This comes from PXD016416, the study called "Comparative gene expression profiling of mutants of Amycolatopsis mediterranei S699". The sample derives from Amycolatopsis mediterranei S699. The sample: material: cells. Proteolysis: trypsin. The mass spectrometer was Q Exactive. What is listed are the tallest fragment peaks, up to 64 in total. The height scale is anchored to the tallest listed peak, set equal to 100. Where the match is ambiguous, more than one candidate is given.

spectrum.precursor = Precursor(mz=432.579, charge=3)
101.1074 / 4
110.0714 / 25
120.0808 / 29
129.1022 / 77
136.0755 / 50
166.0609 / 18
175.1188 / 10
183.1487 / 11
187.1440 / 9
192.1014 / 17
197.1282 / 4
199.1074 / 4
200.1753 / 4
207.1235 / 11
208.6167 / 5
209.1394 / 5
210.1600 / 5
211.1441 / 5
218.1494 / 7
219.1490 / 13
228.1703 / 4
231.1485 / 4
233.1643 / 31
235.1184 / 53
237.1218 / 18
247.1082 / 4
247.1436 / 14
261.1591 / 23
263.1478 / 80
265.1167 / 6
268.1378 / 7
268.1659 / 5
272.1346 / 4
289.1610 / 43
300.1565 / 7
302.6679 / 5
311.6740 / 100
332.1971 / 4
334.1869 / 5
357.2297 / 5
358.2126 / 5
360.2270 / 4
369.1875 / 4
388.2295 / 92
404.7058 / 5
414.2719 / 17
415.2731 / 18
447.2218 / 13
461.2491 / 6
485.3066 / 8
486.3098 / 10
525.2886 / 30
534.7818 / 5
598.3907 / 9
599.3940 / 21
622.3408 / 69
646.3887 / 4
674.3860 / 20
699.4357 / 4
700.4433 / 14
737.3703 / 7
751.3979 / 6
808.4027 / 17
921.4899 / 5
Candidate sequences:
1. KVFLADPHVGGR (confidence 99%)
Molecular formula: C59H94N18O15
Bonds covered: 9 of 11
Observed mass: 1294.715 Da
Stretches of unproven order: K1-V2
Fragment annotation: 175.1188 = y1 +R, 289.1610 = y3 +GG, 388.2295 = y4 +V, 525.2886 = y5 +H, 263.1478 = y5++, 622.3408 = y6 +P, 311.6740 = y6++, 737.3703 = y7 +D, 369.1875 = y7++, 808.4027 = y8 +A, 404.7058 = y8++, 921.4899 = y9 +L, 461.2491 = y9++, 534.7818 = y10++ +F, 228.1703 = b2 +KV, 674.3860 = b6, 272.1346 = y3-NH3, 210.1600 = b2-H2O, 211.1441 = b2-NH3, 357.2297 = b3-H2O, 358.2126 = b3-NH3, 101.1074 = a1, 200.1753 = a2, 646.3887 = a6, 207.1235 = int PH-CO, 219.1490 = int VF-CO, 233.1643 = int FL-CO, 235.1184 = int PH, 247.1436 = int VF, 261.1591 = int FL, 300.1565 = int LAD, 332.1971 = int FLA, 334.1869 = int PHV, 360.2270 = int VFL, 447.2218 = int FLAD, 110.0714 = imm. H, 120.0808 = imm. F
Another precursor seems to contribute: YTLAPVAK, charge 2, m/z 431.76; its peaks: 218.1494 = y2, 265.1167 = b2, 414.2719 = y4, 485.3066 = y5, 598.3907 = y6, 699.4357 = y7